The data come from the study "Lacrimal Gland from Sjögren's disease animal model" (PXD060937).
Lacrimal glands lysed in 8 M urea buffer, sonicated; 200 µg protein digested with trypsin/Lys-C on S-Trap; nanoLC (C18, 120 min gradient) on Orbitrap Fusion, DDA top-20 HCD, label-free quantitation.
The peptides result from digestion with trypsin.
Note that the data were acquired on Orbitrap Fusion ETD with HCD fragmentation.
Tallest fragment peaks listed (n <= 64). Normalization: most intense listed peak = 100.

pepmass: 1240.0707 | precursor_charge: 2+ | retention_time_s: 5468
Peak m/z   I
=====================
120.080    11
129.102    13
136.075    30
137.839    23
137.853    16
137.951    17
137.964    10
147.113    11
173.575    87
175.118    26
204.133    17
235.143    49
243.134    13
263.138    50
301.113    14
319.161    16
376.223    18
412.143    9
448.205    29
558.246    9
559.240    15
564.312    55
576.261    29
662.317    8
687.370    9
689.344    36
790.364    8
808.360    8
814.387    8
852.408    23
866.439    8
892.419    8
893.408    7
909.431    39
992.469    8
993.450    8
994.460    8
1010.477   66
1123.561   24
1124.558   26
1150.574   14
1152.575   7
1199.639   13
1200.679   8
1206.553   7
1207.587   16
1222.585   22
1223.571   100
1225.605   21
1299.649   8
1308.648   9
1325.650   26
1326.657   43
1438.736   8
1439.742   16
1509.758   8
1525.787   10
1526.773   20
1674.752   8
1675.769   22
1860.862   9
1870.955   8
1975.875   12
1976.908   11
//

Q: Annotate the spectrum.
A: 147.11 [y1]; 204.13 [y2]; 319.16 [y3]; 448.21 [y4]; 576.26 [y5]; 689.34 [y6]; 852.41 [y7]; 909.43 [y8]; 1010.48 [y9]; 1123.56 [y10]; 1325.65 [y12]; 1438.74 [y13]; 1525.79 [y14]; 1674.75 [y15]; 263.14 [b2]; 129.10 [y1-H2O]; 558.25 [y5-H2O]; 559.24 [y5-NH3]; 992.47 [y9-H2O]; 993.45 [y9-NH3]; 1207.59 [y11-NH3]; 893.41 [y16-NH3²⁺]; 235.14 [a2]; 301.11 [int ENG]; 136.08 [imm(Y)]; 994.46 [y9-NH3+i]; 1124.56 [y10+i]

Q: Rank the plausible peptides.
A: YVNENGQC[Methylthio]SLTTITGYLQEDGK (90%)